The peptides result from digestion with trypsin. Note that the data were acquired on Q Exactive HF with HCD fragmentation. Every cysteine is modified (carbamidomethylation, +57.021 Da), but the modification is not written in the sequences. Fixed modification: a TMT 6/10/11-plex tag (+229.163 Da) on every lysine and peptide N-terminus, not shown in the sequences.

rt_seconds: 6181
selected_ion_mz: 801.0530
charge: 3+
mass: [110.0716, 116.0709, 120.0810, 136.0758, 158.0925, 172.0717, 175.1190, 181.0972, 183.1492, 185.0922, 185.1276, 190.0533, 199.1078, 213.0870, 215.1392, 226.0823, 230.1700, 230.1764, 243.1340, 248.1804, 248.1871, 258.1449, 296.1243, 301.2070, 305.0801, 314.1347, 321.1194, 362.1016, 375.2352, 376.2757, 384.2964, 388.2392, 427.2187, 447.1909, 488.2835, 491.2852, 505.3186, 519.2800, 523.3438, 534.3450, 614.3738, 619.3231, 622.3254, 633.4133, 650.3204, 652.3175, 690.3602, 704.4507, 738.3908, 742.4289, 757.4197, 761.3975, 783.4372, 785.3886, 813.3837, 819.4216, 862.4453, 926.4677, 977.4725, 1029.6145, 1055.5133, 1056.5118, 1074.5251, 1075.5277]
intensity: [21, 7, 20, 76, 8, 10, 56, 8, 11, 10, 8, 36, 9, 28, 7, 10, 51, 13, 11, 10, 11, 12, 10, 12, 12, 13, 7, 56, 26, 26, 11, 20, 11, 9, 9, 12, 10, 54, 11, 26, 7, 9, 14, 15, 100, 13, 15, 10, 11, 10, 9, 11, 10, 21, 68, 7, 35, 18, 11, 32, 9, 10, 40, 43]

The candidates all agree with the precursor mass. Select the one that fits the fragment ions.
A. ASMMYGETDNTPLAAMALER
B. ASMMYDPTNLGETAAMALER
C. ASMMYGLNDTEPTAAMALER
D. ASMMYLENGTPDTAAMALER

Answer: D (ASMMYLENGTPDTAAMALER). Ion types: b and y; matched: 10 for A, 11 for B, 11 for C and 15 for D.

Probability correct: 0.99
Fragment ions: Imm-Y = 136.0758, y1-NH3 = 158.0925, int. NG = 172.0717, y1 = 175.1190, int. TP-H2O = 181.0972, int. PD-CO = 185.0922, int. AL = 185.1276, int. TP = 199.1078, int. PD = 213.0870, int. LE-CO = 215.1392, intact tag = 230.1700, int. LE = 243.1340, int. TPD-H2O = 296.1243, b1 = 301.2070, int. TPD = 314.1347, b2 = 388.2392, y4 = 488.2835, a3 = 491.2852, b3 = 519.2800, y5 = 619.3231, a4 = 622.3254, b4 = 650.3204, y6 = 690.3602, y7 = 761.3975, a5 = 785.3886, b5 = 813.3837, y8 = 862.4453, b6 = 926.4677, y9 = 977.4725, b7 = 1055.5133, y10-H2O = 1056.5118, y10 = 1074.5251, y10 M+1 = 1075.5277